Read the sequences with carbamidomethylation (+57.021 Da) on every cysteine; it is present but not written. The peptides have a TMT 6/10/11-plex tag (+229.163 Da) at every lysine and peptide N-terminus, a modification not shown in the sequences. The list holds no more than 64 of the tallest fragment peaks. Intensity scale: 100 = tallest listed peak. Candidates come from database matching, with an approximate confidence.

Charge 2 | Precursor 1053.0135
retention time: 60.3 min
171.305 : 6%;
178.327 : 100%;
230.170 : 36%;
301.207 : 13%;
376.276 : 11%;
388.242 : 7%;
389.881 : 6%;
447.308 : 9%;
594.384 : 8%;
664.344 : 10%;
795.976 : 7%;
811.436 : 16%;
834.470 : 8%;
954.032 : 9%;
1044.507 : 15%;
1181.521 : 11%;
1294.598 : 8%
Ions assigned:
376.276 → y1
447.308 → y2
594.384 → y3
811.436 → y5
301.207 → b1
388.242 → b2
664.344 → b4
1181.521 → b8
1294.598 → b9
1044.507 → prec-NH3 2+
230.170 → whole tag
Peptide matches:
- ASFENNCEIGCFAK	very strong, 99%
PTMs: only the fixed ones; Elemental formula: C85[13C]8H143N21[15N]2O28S2; Calculated mass: 2104.0123 Da; Error: +0.0 ppm; Explained intensity: 51%; Bond coverage: 8 of 13; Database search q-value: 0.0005; Organism: Homo sapiens; Order not shown by the fragments: F3-E4, N5-E8, G10-C11

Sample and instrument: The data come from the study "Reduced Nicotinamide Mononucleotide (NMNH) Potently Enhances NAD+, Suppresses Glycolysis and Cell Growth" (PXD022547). Sample: Homo sapiens. Experimental condition: material: cultured cells. Digested with trypsin. The fragmentation method was HCD, and the measurements were made on Orbitrap Fusion Lumos.